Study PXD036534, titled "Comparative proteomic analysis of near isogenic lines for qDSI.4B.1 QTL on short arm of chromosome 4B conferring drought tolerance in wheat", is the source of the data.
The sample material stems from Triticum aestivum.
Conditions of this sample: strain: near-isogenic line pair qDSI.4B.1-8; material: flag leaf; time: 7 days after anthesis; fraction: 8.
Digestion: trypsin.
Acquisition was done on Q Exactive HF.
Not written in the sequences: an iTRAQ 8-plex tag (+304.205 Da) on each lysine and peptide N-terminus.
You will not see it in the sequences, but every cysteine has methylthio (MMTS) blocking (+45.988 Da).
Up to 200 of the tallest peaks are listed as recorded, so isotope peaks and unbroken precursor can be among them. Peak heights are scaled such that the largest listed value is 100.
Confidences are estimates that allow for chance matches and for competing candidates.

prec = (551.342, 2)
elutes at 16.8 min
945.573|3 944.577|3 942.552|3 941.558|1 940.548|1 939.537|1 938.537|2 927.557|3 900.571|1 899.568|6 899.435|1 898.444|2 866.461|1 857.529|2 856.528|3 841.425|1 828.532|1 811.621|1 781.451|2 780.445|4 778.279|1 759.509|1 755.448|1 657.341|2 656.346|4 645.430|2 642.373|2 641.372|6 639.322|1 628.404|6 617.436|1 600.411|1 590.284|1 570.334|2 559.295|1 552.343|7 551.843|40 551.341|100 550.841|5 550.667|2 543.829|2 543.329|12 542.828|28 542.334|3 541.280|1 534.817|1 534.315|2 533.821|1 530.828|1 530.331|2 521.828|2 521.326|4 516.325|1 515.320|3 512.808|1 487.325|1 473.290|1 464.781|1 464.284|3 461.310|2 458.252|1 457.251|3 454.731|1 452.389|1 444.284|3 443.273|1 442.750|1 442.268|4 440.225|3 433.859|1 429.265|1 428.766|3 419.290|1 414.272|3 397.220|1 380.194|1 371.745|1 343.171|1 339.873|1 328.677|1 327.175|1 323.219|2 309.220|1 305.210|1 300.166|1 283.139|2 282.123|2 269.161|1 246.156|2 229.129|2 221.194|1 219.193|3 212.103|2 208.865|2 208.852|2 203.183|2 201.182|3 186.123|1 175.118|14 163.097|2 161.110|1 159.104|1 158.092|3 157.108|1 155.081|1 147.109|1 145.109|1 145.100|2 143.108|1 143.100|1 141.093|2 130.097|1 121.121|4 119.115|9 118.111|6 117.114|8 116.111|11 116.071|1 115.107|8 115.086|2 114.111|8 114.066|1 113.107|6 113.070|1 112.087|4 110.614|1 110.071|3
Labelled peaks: y1 +R (175.118); y2 +A (246.156); y4 +PN (457.251); y4 2+ (229.129); y5 +L (570.334); y6 +A (641.372); b1 +R (461.310); b3 +AL (645.430); b4 2+ +P (371.745); b5 +N (856.528); b5 2+ (428.766); b6 +A (927.557); b6 2+ (464.284); y1-H2O (157.108); y1-NH3 (158.092); y3-NH3 (343.171); y4-NH3 (440.225); b2-NH3 (515.320); b3-NH3 (628.404); a3 (617.436); a5 (828.532); a6 (899.568); p-H2O 2+ (542.334); p-NH3 2+ (542.828); p 2+ (551.341); internal PN (212.103); internal PNA (283.139); R-NH3 immonium (112.087); whole tag (305.210); reporter ion (113.107); reporter ion (114.111); reporter ion (115.107); reporter ion (116.111); reporter ion (117.114); reporter ion (118.111); reporter ion (119.115); reporter ion (121.121); b5 2+ isotope (429.265); y4 isotope (458.252); b6 2+ isotope (464.781); b2-NH3 isotope (516.325); p-NH3 2+ isotope (543.329); p-NH3 2+ 2nd isotope (543.829); p 2+ isotope (551.843); p 2+ 2nd isotope (552.343); y6 isotope (642.373); b5 isotope (857.529); a6 isotope (900.571)
Best hit: RALPNAR
Confidence: good, 90%
Monoisotopic mass: 1100.6721 Da
Intensity explained: 74%
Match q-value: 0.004
Precursor neutral mass: 1100.669 Da
Order not shown by the fragments: none